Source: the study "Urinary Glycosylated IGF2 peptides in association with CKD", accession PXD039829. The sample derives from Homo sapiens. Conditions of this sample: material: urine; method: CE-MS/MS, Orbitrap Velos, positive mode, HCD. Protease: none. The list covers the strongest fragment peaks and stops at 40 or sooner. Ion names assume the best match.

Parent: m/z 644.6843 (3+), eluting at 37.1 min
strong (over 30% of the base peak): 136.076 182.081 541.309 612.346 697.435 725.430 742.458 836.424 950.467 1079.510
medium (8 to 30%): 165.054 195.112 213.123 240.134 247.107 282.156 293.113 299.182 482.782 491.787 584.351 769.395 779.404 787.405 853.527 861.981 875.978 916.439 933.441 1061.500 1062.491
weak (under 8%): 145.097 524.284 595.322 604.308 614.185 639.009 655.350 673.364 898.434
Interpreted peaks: 182.081 (y1 +Y) | 779.404 (y7) | 836.424 (y8 +G) | 950.467 (y9 +N) | 1079.510 (y10 +E) | 604.308 (y11^2 +K) | 299.182 (b3 +AAR) | 541.309 (b5 +LE) | 612.346 (b6 +A) | 725.430 (b7 +L) | 853.527 (b8 +K) | 491.787 (b9^2 +E) | 875.978 (b17^2) | 293.113 (y2-H2O) | 933.441 (y9-NH3) | 1061.500 (y10-H2O) | 1062.491 (y10-NH3) | 282.156 (b3-NH3) | 524.284 (b5-NH3) | 595.322 (b6-NH3) | 482.782 (b9-H2O^2) | 584.351 (a6) | 697.435 (a7) | 639.009 (precursor-NH3^3) | 136.076 (Y immonium)
Suggested sequence: AARLEALKENGGARLAEY
Confidence: 0.99
Next best: none in contention
Molecular formula: C83H138N26O27
Precursor mass error: +4.4 ppm
Matched intensity: 83%
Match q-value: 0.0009
Precursor neutral mass: 1931.031 Da
Order not fixed by the main ion series: A1-R3, L4-E5, G12-E17